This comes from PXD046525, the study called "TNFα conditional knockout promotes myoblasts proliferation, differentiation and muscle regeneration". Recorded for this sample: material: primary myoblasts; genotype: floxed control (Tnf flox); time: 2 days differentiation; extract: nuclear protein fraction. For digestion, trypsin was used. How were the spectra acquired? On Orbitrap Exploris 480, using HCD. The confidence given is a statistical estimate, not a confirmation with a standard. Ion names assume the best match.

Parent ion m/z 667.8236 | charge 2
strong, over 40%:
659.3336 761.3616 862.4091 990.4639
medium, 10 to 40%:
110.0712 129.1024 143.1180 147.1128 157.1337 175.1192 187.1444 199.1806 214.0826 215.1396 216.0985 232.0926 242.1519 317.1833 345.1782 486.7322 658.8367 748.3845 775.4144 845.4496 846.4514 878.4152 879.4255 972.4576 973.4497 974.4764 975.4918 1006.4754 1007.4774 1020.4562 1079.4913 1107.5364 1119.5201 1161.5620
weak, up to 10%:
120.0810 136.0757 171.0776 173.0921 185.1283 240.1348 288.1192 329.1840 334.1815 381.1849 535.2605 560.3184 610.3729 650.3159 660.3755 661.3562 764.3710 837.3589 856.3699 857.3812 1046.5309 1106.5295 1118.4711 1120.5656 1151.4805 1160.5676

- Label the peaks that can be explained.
  175.1192: y1+
214.0826: b3-H2O+
232.0926: b3+
317.1833: a4+
345.1782: b4+
381.1849: y6++
486.7322: y8-H2O++
535.2605: y4+
761.3616: y6+
862.4091: y7+
972.4576: y8-H2O+
973.4497: y8-NH3+
990.4639: y8+
1160.5676: y10+
1161.5620: y10+ 13C

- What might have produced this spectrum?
  SSGLQTPEC[Carbamidomethyl]LSR
Reliability: 0.99
Apparently also in the isolation window: QSLQMSSDALQK, charge 2, m/z 668.33; its peaks: y1+ 147.1128, b2+ 216.0985, b3+ 329.1840, y6+ 661.3562, y7+ 748.3845, y8+ 879.4255, y9+ 1007.4774, y10+ 1120.5656